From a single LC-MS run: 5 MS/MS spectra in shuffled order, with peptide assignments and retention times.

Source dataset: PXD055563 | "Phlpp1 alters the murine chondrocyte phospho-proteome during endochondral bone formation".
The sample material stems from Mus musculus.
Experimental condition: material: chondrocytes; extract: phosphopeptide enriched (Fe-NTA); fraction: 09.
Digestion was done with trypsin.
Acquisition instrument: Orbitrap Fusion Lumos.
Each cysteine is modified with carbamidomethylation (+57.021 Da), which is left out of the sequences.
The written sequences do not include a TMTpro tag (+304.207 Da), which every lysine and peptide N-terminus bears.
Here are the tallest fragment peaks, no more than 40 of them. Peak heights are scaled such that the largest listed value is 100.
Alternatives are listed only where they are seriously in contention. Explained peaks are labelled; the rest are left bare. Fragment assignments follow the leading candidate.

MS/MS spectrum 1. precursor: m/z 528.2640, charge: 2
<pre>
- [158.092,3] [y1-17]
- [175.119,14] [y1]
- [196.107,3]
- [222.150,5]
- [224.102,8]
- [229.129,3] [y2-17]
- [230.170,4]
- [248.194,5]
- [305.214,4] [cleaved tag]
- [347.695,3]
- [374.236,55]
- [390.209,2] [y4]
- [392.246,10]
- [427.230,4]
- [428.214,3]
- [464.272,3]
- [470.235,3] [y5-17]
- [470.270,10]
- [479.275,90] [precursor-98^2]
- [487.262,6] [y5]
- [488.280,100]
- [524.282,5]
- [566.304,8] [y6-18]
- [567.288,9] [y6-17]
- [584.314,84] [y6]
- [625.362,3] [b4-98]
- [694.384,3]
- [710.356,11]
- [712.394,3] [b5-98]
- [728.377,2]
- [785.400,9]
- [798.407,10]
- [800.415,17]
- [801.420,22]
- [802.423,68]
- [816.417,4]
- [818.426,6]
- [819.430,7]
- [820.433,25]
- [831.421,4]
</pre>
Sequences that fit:
1. S[Phospho]PPGSAR (confidence 0.99)
RT: 28.5 min

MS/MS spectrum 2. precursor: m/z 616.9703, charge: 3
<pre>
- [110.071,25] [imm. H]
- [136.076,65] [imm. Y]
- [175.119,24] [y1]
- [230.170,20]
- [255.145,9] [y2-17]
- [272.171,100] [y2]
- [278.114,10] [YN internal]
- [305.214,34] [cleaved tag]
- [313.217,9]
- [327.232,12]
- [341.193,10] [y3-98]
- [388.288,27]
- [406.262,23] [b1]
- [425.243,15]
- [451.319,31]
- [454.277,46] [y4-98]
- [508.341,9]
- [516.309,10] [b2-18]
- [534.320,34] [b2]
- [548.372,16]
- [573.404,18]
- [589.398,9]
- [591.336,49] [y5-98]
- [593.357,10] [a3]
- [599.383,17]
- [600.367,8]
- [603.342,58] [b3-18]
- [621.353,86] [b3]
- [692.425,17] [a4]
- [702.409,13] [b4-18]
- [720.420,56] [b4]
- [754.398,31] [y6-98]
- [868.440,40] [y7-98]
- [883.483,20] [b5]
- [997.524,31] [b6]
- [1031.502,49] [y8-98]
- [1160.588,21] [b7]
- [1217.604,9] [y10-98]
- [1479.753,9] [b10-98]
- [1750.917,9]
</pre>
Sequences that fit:
1. TQSVYNYHLS[Phospho]PR (confidence 0.99)
RT: 66.8 min

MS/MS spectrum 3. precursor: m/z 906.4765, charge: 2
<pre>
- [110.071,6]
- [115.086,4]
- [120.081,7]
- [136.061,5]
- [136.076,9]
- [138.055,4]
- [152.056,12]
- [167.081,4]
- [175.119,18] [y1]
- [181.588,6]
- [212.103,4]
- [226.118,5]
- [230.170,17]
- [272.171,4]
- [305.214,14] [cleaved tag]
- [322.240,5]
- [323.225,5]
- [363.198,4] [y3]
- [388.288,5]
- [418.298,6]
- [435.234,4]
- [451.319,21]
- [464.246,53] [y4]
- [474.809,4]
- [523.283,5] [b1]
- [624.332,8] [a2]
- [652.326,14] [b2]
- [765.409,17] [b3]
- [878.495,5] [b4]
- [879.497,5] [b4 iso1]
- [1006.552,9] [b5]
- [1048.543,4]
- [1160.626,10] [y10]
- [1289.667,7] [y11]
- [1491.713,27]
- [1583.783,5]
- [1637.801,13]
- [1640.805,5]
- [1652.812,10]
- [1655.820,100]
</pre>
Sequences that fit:
1. W[Dioxidation]ELLQQVDTSTR (confidence 0.90)
RT: 92.6 min

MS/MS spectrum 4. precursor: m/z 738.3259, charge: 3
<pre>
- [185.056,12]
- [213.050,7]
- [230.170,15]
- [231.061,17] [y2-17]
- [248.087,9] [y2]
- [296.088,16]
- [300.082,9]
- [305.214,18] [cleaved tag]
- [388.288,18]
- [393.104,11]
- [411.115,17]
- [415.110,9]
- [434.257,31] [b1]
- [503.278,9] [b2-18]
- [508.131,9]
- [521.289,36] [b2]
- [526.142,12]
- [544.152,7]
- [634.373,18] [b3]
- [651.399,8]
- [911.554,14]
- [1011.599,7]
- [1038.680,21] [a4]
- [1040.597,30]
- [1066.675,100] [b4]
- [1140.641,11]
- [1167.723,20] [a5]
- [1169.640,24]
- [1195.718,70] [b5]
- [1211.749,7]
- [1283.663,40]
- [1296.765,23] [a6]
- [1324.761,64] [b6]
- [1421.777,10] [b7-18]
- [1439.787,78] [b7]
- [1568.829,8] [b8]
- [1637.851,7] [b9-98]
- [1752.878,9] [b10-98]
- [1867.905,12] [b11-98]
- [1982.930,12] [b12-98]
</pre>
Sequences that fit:
1. ESLKEEDES[Phospho]DDDN (confidence 0.99)
RT: 53.9 min

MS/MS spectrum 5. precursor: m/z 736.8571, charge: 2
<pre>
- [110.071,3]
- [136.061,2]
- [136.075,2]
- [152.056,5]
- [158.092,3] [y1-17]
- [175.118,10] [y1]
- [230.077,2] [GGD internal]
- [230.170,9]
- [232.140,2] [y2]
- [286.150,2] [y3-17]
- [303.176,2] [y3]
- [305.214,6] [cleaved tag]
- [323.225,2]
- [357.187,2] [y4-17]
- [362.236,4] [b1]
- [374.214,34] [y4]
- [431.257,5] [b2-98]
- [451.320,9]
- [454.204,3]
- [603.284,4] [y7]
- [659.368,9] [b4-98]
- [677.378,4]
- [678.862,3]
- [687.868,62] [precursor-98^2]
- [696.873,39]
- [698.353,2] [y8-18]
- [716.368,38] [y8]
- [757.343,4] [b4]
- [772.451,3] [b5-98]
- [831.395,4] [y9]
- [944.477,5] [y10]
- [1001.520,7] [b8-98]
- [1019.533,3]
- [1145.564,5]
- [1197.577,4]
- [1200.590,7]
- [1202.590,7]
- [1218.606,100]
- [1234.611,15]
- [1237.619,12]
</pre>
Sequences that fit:
1. GS[Phospho]LDLGGDAAGR (confidence 0.99)
RT: 65.7 min